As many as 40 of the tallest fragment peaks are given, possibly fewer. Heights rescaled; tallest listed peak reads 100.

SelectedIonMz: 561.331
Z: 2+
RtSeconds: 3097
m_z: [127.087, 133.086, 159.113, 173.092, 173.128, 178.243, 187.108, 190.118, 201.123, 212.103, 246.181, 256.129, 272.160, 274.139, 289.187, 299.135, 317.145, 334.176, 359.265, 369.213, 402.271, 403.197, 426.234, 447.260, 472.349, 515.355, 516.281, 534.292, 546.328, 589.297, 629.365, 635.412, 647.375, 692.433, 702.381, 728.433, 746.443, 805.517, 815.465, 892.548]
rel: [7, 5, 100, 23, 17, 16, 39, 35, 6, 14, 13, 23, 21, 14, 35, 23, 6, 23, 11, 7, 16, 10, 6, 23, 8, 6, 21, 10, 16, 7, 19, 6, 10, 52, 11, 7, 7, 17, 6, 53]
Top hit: (carb)-SVSIGYLLVK
Estimated probability: 0.85
Competing matches: none close
PTMs: carbamylation on the N-terminus
Molecular formula: C52H88N12O15
Theoretical neutral mass: 1120.6492 Da
Share of listed intensity explained: 33%
Backbone bonds with an ion: 7 of 9
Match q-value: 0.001
Protein's organism: Homo sapiens
Fragment ions:
b2-H2O	212.103
y2	246.181
b3-H2O	299.135
b3	317.145
int(IGY)	334.176
y3	359.265
int(IGYL)	447.260
y4	472.349
y5	635.412
y6	692.433
y7	805.517
y8	892.548

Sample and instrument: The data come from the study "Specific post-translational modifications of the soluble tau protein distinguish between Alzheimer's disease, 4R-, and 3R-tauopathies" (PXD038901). Derived from Homo sapiens. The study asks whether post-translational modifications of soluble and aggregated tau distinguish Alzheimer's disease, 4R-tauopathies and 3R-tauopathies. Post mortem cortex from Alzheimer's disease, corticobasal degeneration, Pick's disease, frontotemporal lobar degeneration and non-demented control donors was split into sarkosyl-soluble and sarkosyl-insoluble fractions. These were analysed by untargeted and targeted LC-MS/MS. Recorded for this sample: material: post mortem brain cortex. Proteins were digested with trypsin. Fragmentation by HCD; spectra measured on Orbitrap Fusion Lumos.